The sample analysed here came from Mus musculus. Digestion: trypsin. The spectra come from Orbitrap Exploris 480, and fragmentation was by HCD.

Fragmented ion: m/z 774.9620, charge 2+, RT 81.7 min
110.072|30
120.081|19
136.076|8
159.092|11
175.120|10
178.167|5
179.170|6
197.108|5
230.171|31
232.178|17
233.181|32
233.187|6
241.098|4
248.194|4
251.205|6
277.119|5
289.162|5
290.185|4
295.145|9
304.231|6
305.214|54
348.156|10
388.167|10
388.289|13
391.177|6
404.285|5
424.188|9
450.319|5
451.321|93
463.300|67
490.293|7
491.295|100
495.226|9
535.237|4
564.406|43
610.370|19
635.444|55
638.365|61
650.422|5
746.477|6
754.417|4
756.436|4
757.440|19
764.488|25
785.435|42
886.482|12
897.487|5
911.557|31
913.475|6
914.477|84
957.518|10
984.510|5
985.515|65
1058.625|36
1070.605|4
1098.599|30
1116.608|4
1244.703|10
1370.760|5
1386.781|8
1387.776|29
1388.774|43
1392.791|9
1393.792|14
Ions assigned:
451.321 y1 +K[TMTpro]
564.406 y2 +L
635.444 y3 +A
764.488 y4 +E
911.557 y5 +F
1058.625 y6 +F
491.295 b1 +[TMTpro]-W
638.365 b2 +F
785.435 b3 +F
914.477 b4 +E
985.515 b5 +A
1098.599 b6 +L
746.477 y4-H2O
463.300 a1
610.370 a2
757.440 a3
886.482 a4
957.518 a5
1070.605 a6
277.119 internal FE
295.145 internal FF
348.156 internal FEA
424.188 internal FFE
495.226 internal FFEA
120.081 immonium F
159.092 immonium W
305.214 tag ion
Best candidate: [TMTpro]-WFFEALK[TMTpro]
Assignment confidence: firm
Not ruled out: nothing close
Chemical formula: C65[13C]14H115N11[15N]4O16
Precursor error: +6.3 ppm
Matched intensity: 71%
Bonds covered: 6 of 6
Protein match: TLC domain-containing protein 4 (Tlcd4, Q8CGF5)
Protein's organism: Mus musculus
Observed mass: 1547.909 Da